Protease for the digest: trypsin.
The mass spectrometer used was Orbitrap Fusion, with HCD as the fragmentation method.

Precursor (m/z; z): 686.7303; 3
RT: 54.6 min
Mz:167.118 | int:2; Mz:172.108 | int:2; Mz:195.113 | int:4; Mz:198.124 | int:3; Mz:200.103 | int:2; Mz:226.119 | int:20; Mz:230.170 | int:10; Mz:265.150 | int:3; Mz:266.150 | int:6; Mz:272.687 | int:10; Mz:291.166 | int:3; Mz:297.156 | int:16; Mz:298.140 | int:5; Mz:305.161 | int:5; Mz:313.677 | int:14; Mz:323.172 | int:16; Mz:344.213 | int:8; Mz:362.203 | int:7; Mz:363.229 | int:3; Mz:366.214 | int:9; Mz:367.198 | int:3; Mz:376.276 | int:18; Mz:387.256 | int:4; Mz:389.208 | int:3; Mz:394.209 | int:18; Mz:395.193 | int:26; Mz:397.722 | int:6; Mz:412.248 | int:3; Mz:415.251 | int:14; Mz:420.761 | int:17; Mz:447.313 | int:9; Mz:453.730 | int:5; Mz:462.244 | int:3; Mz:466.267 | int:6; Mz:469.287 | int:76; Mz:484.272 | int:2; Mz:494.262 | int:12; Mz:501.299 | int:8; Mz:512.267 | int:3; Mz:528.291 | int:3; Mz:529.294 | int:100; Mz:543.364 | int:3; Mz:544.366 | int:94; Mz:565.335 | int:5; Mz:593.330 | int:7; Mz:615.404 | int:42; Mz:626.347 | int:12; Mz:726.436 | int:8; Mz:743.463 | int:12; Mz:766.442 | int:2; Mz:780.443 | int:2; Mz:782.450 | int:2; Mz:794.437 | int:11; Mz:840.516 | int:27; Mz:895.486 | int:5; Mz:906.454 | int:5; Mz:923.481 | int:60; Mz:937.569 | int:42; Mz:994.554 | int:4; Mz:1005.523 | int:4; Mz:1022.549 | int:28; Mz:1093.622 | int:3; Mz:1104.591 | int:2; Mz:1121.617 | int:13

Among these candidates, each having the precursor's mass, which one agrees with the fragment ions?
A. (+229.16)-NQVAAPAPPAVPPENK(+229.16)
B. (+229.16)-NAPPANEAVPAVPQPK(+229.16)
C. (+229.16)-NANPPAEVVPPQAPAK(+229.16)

Answer: C
Matches (b and y ions) = 2 for A, 5 for B and 18 for C.

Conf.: almost certain
Fragment assignments: 167.118 -> int PP-28; 172.108 -> int QA-28; 195.113 -> int PP; 198.124 -> int PQ-28; 200.103 -> int QA; 226.119 -> int PQ; 230.170 -> whole tag; 266.150 -> int PPA; 272.687 -> y3^2; 297.156 -> int PQA; 298.140 -> int PAE; 323.172 -> int PPQ; 344.213 -> b1; 376.276 -> y1; 387.256 -> a2; 394.209 -> int PPQA; 395.193 -> int PPAE; 412.248 -> y6-17^2; 415.251 -> b2; 420.761 -> y6^2; 447.313 -> y2; 469.287 -> y7^2; 494.262 -> int PPAEV; 501.299 -> a3; 512.267 -> b3-17; 529.294 -> b3; 544.366 -> y3; 593.330 -> int PPAEVV; 615.404 -> y4; 626.347 -> b4; 726.436 -> y5-17; 743.463 -> y5; 766.442 -> a6; 794.437 -> b6; 840.516 -> y6; 895.486 -> a7; 906.454 -> b7-17; 923.481 -> b7; 937.569 -> y7; 994.554 -> a8; 1005.523 -> b8-17; 1022.549 -> b8; 1093.622 -> a9; 1104.591 -> b9-17; 1121.617 -> b9